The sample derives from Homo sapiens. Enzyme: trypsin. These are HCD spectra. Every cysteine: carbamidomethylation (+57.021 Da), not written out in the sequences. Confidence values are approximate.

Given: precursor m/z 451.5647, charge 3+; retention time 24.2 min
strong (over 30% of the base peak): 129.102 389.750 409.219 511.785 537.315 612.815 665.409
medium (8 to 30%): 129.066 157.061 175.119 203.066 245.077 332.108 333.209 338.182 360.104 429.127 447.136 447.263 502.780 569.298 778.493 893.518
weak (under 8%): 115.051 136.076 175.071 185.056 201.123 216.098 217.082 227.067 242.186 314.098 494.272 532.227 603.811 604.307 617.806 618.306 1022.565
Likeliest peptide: GASDEDIKKAYR
Confidence: 0.70
Lower-ranked matches: GASDEDLKKAYR (0.25)
Matched peaks, assuming the first:
537.315	y(4)
665.409	y(5)
612.815	y(10)++
409.219	y(3)
389.750	y(6)++
511.785	y(8)++
129.066	b(2)
175.119	y(1)
502.780	y(8)-H2O++
569.298	y(9)++
447.136	internal SDED
778.493	y(6)
203.066	internal SD
245.077	internal DE
338.182	y(2)
360.104	internal DED
447.263	y(7)++
893.518	y(7)
333.209	y(5)++
332.108	internal SDE
604.307	y(10)-NH3++
1022.565	y(8)
136.076	immonium Y
227.067	internal DE-H2O
175.071	internal SD-CO
242.186	internal IK
603.811	y(10)-H2O++
185.056	internal SD-H2O
314.098	internal SDE-H2O
217.082	internal DE-CO
216.098	b(3)